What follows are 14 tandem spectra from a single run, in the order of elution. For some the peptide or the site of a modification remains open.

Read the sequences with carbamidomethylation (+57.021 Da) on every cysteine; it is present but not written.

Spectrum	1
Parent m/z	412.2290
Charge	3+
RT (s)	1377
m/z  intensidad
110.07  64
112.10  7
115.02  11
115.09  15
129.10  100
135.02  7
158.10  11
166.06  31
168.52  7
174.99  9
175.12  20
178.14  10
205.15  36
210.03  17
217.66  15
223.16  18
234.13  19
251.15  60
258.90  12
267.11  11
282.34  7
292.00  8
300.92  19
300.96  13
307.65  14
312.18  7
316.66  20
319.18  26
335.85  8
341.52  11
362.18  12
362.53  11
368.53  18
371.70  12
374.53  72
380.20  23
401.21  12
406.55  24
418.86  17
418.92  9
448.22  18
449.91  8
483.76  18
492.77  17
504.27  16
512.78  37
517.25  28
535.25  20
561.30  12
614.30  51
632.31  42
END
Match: none found

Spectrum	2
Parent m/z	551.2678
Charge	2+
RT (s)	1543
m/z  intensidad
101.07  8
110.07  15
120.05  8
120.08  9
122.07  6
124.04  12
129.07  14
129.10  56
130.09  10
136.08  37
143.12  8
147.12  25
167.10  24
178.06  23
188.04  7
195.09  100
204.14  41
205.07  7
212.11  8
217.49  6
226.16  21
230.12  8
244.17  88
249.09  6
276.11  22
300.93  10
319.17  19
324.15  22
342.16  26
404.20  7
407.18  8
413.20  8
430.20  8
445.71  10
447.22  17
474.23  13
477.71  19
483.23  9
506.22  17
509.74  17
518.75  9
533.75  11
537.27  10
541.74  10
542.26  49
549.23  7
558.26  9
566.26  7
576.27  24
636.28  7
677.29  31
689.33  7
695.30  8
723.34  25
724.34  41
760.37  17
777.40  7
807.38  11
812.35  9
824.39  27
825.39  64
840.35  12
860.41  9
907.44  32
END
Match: GHFAGN[-17.0265]QYPK (about even); or GHFAGNQ[-17.0265]YPK (less likely)
Labelled peaks under the best match:
- imm Q, 101.07
- imm H, 110.07
- imm F, 120.08
- int AG, 129.07
- y1-H2O, 129.10
- y1-NH3, 130.09
- imm Y, 136.08
- y1, 147.12
- a2, 167.10
- b2, 195.09
- y2-H2O, 226.16
- y2, 244.17
- b3-H2O, 324.15
- b3, 342.16
- b4, 413.20
- y8-NH3^2, 445.71
- precursor-H2O^2, 542.26
- b6-H2O, 549.23
- b7-H2O, 677.29
- b7, 695.30
- y7, 760.37
- b8-H2O, 840.35
- y8, 907.44

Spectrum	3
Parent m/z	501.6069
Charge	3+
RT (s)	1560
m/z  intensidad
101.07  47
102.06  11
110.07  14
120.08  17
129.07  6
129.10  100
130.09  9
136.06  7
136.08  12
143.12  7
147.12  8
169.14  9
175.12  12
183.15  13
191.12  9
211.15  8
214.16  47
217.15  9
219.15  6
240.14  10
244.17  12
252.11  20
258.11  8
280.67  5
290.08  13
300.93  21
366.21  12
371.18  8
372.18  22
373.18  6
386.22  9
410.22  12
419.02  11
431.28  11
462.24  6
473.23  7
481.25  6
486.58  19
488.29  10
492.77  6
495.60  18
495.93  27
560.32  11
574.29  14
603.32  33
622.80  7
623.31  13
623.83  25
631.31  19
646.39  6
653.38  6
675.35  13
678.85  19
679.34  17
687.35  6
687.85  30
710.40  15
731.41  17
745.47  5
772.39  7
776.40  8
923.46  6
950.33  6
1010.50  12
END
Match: KQAQ[+0.9840]ESVKDEAIR (highly likely)
Labelled peaks:
- imm Q, 101.07
- imm E, 102.06
- b2-H2O^2, 120.08
- y1, 175.12
- b2-NH3, 240.14
- y6^2, 366.21
- int KDE, 373.18
- y4, 488.29
- precursor-H2O^3, 495.60
- precursor-NH3^3, 495.93
- y5, 603.32
- y11^2, 623.83
- y12-H2O^2, 678.85
- y12-NH3^2, 679.34
- y12^2, 687.85
- y6, 731.41
- b7, 772.39

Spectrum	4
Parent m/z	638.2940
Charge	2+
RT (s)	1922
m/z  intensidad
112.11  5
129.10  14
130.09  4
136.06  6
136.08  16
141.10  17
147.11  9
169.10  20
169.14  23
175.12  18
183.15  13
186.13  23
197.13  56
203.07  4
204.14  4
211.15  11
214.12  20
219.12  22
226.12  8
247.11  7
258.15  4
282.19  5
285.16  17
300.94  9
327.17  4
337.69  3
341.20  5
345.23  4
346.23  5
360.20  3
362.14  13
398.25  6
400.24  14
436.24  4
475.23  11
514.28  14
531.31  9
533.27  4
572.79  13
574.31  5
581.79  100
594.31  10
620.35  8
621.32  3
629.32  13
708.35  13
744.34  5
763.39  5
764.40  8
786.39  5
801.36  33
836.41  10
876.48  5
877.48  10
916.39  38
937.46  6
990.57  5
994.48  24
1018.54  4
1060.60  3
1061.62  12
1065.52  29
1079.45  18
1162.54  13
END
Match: [+26.0157]-LGYDGDDNPQR (highly likely)
Labelled peaks:
- a1, 112.11
- imm Y, 136.08
- a2, 169.14
- y1, 175.12
- b2, 197.13
- b3, 360.20
- y3, 400.24
- b4, 475.23
- y4, 514.28
- y6, 744.34
- y7, 801.36
- y8, 916.39
- y9, 1079.45

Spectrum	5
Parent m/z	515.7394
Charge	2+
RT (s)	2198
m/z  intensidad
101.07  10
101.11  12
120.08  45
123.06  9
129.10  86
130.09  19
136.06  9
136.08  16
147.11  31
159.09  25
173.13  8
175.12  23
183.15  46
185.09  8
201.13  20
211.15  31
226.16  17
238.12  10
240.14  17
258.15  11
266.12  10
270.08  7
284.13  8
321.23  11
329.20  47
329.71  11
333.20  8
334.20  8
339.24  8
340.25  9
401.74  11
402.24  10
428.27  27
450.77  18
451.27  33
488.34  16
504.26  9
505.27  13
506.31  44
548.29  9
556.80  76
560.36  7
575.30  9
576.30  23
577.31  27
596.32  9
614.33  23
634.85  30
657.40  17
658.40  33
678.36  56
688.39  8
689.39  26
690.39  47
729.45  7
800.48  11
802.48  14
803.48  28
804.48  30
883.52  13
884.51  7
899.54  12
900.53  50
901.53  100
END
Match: D[-18.0106]GDFGEVPGR (less likely); or DGD[-18.0106]FGEVPGR (less likely)
Labelled peaks under the best match:
- imm F, 120.08
- y1, 175.12
- b3, 270.08
- y3, 329.20
- y4, 428.27
- y6-H2O, 596.32
- y6, 614.33

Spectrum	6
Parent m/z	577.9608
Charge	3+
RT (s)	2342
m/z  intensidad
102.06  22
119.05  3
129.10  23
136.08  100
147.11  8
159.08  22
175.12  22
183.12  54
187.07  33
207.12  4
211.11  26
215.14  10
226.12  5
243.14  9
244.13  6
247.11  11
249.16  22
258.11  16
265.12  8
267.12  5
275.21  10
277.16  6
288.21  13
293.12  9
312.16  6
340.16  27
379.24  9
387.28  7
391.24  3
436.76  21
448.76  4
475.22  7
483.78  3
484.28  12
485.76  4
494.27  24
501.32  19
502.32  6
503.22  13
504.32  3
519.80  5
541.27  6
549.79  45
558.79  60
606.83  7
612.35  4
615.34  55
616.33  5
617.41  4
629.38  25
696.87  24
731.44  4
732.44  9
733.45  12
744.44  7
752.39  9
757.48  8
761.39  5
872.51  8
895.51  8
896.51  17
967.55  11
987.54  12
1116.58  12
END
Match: EVE[-18.0106]YIEDDKQNVIR (about even); or E[-18.0106]VEYIEDDKQNVIR (less likely)
Labelled peaks under the best match:
- a1, 102.06
- imm Y, 136.08
- y1, 175.12
- b2-H2O, 211.11
- int IE-CO, 215.14
- int IE, 243.14
- int DK, 244.13
- int YI-CO, 249.16
- int YI, 277.16
- y2, 288.21
- a3, 312.16
- b3, 340.16
- y6^2, 379.24
- y3, 387.28
- y7^2, 436.76
- a4, 475.22
- y8-NH3^2, 485.76
- y8^2, 494.27
- y4, 501.32
- b4, 503.22
- y9-H2O^2, 549.79
- y9^2, 558.79
- y10-NH3^2, 606.83
- y5-NH3, 612.35
- y10^2, 615.34
- y5, 629.38
- y11^2, 696.87
- y12^2, 752.39
- y6, 757.48
- y7, 872.51
- y8, 987.54
- y9, 1116.58

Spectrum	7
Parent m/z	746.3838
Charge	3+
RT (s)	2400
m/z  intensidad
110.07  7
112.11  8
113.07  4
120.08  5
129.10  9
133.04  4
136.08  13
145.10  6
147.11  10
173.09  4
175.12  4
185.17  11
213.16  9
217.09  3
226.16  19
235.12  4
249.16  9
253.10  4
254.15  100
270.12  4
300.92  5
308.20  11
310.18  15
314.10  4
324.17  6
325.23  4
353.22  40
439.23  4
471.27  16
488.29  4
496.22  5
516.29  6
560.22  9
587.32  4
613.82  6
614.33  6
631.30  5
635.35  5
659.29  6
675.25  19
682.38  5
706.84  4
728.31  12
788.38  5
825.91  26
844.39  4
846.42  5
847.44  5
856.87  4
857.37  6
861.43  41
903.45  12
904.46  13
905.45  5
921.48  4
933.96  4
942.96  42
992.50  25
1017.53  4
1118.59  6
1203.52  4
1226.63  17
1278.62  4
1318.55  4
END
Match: [+26.0157]-LNVYAGTEHPHAAQSPVEYK (highly likely)
Labelled peaks:
- imm H, 110.07
- a1, 112.11
- y1-H2O, 129.10
- imm Y, 136.08
- y1, 147.11
- a2, 226.16
- int HP, 235.12
- b2, 254.15
- y2, 310.18
- a3, 325.23
- b3, 353.22
- y3, 439.23
- a4, 488.29
- b4, 516.29
- b5, 587.32
- y11^2, 613.82
- y5, 635.35
- y15^2, 825.91
- y16^2, 861.43
- y8, 921.48
- y17-H2O^2, 933.96
- y17^2, 942.96
- y18^2, 992.50
- y11, 1226.63

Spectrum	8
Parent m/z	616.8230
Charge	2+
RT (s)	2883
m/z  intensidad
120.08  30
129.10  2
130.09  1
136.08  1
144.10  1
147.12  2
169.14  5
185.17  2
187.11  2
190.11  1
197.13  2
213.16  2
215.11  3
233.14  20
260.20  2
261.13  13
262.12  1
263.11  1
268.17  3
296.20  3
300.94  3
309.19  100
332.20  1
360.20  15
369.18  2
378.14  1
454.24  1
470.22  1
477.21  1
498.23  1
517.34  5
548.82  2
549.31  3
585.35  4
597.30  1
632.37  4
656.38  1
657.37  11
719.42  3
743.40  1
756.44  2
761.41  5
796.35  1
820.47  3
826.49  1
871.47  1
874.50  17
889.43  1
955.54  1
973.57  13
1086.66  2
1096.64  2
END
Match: VDFN[+0.9840]VPLQDGK (more likely than not)
Labelled peaks:
- imm F, 120.08
- y1-H2O, 129.10
- y1-NH3, 130.09
- y1, 147.12
- a2, 187.11
- b2, 215.11
- b4, 477.21
- y6, 657.37
- y7, 756.44
- y8, 871.47

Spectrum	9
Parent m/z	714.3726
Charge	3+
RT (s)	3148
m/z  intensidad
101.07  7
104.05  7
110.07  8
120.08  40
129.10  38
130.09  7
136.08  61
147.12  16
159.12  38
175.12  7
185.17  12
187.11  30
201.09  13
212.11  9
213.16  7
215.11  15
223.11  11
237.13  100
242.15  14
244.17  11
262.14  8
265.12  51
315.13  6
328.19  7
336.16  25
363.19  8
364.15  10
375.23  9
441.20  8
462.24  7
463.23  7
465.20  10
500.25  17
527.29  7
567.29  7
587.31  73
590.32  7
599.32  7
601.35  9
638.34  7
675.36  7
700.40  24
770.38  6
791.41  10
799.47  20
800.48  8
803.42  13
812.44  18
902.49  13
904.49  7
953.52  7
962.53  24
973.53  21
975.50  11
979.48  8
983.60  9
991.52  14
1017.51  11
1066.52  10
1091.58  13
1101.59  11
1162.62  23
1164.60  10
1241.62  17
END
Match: KMLLDPNYFGTM[+15.9949]LVHTDK as its M+2 isotope (almost certain)
Labelled peaks:
- imm M, 104.05
- imm H, 110.07
- imm F, 120.08
- y1-H2O, 129.10
- y1-NH3, 130.09
- imm Y, 136.08
- y1, 147.12
- y2, 262.14
- y3, 363.19
- y4, 500.25
- y5, 599.32
- b5, 601.35
- b7, 812.44
- y9-CH4SO, 953.52
- b8, 975.50
- y9, 1017.51
- y10, 1164.60

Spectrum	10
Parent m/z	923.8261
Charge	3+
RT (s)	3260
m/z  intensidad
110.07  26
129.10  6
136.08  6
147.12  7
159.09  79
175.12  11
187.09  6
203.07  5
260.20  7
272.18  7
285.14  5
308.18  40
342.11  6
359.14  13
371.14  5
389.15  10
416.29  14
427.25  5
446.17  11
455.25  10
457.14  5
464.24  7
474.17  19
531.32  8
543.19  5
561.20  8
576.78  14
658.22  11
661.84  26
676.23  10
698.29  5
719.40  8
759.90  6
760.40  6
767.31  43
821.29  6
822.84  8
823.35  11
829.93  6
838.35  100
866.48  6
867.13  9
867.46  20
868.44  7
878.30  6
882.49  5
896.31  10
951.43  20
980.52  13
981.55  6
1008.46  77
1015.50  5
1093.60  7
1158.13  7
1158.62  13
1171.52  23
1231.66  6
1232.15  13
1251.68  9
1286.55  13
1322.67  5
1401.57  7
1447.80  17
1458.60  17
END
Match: VAHFGSGILTSHDPVSAINFSTN[+0.9840]GVIK (almost certain)
Labelled peaks:
- imm H, 110.07
- y1-H2O, 129.10
- y1, 147.12
- y2, 260.20
- b3, 308.18
- y4, 416.29
- a4, 427.25
- b4, 455.25
- y5, 531.32
- b13^2, 661.84
- y7, 719.40
- b15^2, 759.90
- b15^2 13C, 760.40
- b17-H2O^2, 829.93
- y8, 866.48
- y25^3, 867.13
- y25^3 13C, 867.46
- b9, 882.49
- y9, 980.52
- y10, 1093.60
- y24^2, 1231.66
- y24^2 13C, 1232.15
- y12, 1251.68
- b13, 1322.67
- y14, 1447.80

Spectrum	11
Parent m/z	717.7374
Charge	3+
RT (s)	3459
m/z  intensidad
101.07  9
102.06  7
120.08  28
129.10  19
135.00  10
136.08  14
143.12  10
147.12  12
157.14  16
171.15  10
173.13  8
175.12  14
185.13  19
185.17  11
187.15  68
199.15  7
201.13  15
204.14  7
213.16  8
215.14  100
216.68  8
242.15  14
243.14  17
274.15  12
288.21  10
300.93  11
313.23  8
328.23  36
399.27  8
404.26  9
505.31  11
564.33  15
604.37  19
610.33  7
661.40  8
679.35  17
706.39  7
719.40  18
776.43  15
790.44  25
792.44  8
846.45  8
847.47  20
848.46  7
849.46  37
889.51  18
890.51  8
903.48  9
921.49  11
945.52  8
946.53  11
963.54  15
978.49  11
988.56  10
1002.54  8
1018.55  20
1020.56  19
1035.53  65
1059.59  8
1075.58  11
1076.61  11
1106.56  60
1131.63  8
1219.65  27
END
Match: no reliable match

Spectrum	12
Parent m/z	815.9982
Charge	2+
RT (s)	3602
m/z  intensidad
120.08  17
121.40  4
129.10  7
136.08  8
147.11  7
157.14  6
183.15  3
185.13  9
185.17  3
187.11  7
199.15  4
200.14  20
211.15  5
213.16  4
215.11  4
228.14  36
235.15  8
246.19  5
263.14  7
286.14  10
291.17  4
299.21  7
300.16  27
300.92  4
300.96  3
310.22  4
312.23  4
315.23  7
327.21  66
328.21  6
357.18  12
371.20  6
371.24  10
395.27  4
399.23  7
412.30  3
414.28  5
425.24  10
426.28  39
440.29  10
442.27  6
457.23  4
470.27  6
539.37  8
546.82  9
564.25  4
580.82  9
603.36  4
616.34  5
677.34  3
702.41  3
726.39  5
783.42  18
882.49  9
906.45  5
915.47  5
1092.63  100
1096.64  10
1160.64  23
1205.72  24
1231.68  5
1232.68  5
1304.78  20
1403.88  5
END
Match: NLVVLPIVGSTIPH[+15.9949]R (about even); or NLVVLPIVGSTIP[+15.9949]HR (less likely)
Labelled peaks under the best match:
- int LP-CO, 183.15
- int LV-CO, 185.17
- int VV, 199.15
- a2, 200.14
- int LP, 211.15
- int LV, 213.16
- b2, 228.14
- a3, 299.21
- int VLP, 310.22
- int LVV, 312.23
- b3, 327.21
- int STIP, 399.23
- y3, 425.24
- b4, 426.28
- b5, 539.37
- y10^2, 546.82
- y6, 726.39
- y7, 783.42
- y8, 882.49
- y10, 1092.63
- y11, 1205.72
- y12, 1304.78

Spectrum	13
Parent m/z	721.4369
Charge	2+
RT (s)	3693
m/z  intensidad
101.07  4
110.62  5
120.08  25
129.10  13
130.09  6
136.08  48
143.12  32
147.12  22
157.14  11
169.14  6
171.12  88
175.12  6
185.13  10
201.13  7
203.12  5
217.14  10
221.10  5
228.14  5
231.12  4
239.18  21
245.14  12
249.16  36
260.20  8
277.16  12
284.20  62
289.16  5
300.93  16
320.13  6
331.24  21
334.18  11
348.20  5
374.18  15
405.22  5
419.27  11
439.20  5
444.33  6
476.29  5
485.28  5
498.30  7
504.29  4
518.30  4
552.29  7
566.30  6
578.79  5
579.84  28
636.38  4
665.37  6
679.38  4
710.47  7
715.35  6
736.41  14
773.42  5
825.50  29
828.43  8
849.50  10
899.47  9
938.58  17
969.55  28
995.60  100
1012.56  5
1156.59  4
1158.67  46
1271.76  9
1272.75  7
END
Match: VALYGIDH[+15.9949]LIALK (more likely than not)
Labelled peaks:
- y1-H2O, 129.10
- y1-NH3, 130.09
- imm Y, 136.08
- a2, 143.12
- y1, 147.12
- int AL-CO, 157.14
- b2, 171.12
- int AL, 185.13
- int YG, 221.10
- int LY-CO, 249.16
- y2, 260.20
- int LY, 277.16
- b3, 284.20
- y3, 331.24
- int LYG, 334.18
- int ALY, 348.20
- int ALYG, 405.22
- int GIDH[+15.9949], 439.20
- y4, 444.33
- a5, 476.29
- y9^2, 498.30
- b5, 504.29
- y10^2, 579.84
- y11^2, 636.38
- y6, 710.47
- y7, 825.50
- y8, 938.58
- y9, 995.60
- y10, 1158.67
- y11, 1271.76

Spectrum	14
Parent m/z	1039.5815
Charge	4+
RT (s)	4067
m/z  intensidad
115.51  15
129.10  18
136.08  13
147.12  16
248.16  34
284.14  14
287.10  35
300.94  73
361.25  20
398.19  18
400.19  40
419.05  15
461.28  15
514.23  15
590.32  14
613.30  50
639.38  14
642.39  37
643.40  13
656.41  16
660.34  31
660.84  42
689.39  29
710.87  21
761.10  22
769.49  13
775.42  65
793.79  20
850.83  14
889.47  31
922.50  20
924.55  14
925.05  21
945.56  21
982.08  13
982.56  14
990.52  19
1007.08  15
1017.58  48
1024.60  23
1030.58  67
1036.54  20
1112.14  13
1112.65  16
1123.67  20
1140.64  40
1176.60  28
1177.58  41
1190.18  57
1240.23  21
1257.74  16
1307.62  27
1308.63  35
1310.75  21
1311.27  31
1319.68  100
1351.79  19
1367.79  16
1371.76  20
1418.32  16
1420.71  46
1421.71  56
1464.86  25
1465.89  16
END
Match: LKGETIPGPTGELLLVQHEPLGVVAAITPWNFPSAMITR as its M+2 isotope (highly likely)
Labelled peaks:
- int PWN, 398.19
- b6, 642.39
- y11^2, 660.34
- y11^2 13C, 660.84
- y12^2, 710.87
- y7, 775.42
- b23^3, 793.79
- y8, 922.50
- b28^3, 945.56
- b19^2, 1007.08
- y9, 1036.54
- b21^2, 1112.14
- b22^2, 1140.64
- b23^2, 1190.18
- b26^2, 1310.75
- y11, 1319.68
- y12, 1420.71
- y12 13C, 1421.71

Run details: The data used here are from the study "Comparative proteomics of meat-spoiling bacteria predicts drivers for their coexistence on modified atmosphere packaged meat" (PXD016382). Sample conditions: material: bacterial cells; medium: meat simulation medium; time: exponential growth phase. The proteins had been digested by trypsin. The mass spectrometer used was Q Exactive HF-X, with HCD as the fragmentation method.